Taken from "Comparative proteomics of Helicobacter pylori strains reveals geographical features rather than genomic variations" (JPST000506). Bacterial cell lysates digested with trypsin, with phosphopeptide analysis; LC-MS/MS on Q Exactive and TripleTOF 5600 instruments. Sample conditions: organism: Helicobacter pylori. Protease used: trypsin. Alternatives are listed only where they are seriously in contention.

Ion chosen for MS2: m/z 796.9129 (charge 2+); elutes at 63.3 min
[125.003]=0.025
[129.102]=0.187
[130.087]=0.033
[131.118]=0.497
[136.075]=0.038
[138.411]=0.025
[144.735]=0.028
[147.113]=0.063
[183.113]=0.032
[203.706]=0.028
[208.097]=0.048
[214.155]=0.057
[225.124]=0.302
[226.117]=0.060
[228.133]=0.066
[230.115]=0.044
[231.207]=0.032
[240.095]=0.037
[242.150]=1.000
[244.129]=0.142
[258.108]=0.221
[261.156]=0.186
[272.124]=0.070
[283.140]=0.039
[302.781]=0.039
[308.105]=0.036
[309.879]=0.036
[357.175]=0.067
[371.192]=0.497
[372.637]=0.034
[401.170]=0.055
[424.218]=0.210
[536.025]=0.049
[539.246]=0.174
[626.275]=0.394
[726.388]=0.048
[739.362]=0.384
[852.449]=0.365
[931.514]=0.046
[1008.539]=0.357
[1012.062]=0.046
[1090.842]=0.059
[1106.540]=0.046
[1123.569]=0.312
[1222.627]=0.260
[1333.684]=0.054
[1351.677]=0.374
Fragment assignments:
- 129.102: y1-H2O
- 130.087: y1-NH3
- 136.075: imm. Y
- 147.113: y1
- 214.155: a2
- 225.124: b2-NH3
- 230.115: internal QE-CO
- 242.150: b2
- 244.129: y2-NH3
- 258.108: internal QE
- 261.156: y2
- 272.124: internal VDG
- 357.175: internal QEV
- 371.192: b3
- 401.170: internal EVDG
- 424.218: y3
- 539.246: y4
- 626.275: y5
- 739.362: y6
- 852.449: y7
- 1008.539: y9
- 1106.540: y10-NH3
- 1123.569: y10
- 1222.627: y11
- 1351.677: y12
Possible identities:
- IQEVDGVILSDYNK, near certain
Modifications: none; Elemental formula: C70H113N17O25; Calculated mass: 1591.8094 Da; Precursor error: +1.2 ppm; Bond coverage: 11 of 13; From protein: Bifunctional protein HldE (rfaE1, A0A7K1P1I6); Position in protein: 135-148; Species: Helicobacter pylori; Measured neutral mass: 1591.811 Da; Residues the ladder does not order: I1-Q2, G6-V7